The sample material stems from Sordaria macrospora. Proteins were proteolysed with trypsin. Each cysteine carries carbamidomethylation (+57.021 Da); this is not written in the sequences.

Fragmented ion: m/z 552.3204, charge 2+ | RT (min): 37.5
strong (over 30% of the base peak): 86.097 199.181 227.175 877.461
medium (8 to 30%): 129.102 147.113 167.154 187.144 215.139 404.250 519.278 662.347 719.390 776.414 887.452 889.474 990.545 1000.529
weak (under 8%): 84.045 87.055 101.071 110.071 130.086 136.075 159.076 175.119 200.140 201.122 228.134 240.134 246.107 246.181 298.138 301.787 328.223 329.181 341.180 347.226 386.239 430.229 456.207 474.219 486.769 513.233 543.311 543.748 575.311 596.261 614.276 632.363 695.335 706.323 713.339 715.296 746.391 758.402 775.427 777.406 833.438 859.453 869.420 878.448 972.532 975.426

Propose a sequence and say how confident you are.
LLTGSLDGTVK [firm]

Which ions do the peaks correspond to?
147.113,y1
246.181,y2
347.226,y3
404.250,y4
519.278,y5
632.363,y6
719.390,y7
776.414,y8
877.461,y9
990.545,y10
227.175,b2
328.223,b3
129.102,y1-H2O
130.086,y1-NH3
386.239,y4-H2O
758.402,y8-H2O
859.453,y9-H2O
430.229,y9-H2O²⁺
972.532,y10-H2O
486.769,y10-H2O²⁺
199.181,a2
543.311,precursor-H2O²⁺
159.076,int(TG)
201.122,int(SL)
246.107,int(TGS)
86.097,immonium L/I
Likely also present: TLNISGTELR (2+), giving y1 175.119, b2 215.139, b3 329.181, y5 575.311, y6 662.347, y7 775.427, y8 889.474